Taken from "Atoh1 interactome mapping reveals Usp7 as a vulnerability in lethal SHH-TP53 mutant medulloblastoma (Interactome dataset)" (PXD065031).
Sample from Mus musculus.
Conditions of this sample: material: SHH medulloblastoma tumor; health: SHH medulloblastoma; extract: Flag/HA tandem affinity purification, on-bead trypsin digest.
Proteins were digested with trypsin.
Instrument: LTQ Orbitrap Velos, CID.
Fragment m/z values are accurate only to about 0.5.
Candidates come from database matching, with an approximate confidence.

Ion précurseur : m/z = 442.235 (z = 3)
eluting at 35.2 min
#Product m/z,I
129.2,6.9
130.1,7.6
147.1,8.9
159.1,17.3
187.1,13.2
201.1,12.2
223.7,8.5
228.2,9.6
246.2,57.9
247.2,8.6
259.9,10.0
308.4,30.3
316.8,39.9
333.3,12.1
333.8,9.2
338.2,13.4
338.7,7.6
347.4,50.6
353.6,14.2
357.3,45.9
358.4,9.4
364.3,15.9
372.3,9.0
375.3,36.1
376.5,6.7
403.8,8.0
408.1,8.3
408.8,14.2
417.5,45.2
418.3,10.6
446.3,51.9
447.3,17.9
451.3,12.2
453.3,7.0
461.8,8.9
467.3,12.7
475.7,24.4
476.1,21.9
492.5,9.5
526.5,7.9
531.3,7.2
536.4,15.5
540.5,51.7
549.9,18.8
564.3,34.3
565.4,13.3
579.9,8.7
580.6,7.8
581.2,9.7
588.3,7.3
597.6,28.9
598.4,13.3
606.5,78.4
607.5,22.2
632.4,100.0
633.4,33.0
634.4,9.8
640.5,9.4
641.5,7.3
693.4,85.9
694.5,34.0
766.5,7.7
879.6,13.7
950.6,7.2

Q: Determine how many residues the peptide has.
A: Peptide length = 11 residues.

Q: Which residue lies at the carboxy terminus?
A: Lysine (K).

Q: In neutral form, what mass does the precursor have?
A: Take the m/z, subtract 1.00728, multiply what remains by 3, and you get 1323.683 Da.

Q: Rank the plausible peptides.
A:
1) LLHAEEWAEVK, probability 99%

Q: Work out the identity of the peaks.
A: 129.2 (y1-H2O) | 130.1 (y1-NH3) | 147.1 (y1) | 159.1 (imm(W)) | 223.7 (y4^2) | 228.2 (y2-H2O) | 246.2 (y2) | 316.8 (y5^2) | 338.2 (b6-H2O^2) | 347.4 (b6^2) | 357.3 (y3-H2O) | 358.4 (y3-H2O+i) | 364.3 (b3) | 372.3 (y6-H2O^2) | 375.3 (y3) | 376.5 (y3+i) | 446.3 (y4) | 447.3 (y4+i) | 475.7 (b8^2) | 531.3 (b9-H2O^2) | 540.5 (b9^2) | 549.9 (y9^2) | 564.3 (b5) | 565.4 (b5+i) | 606.5 (y10^2) | 632.4 (y5) | 633.4 (y5+i) | 693.4 (b6) | 694.5 (b6+i) | 879.6 (b7) | 950.6 (b8)

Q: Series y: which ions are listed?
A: y1, y2, y3, y4, y5, y9 and y10.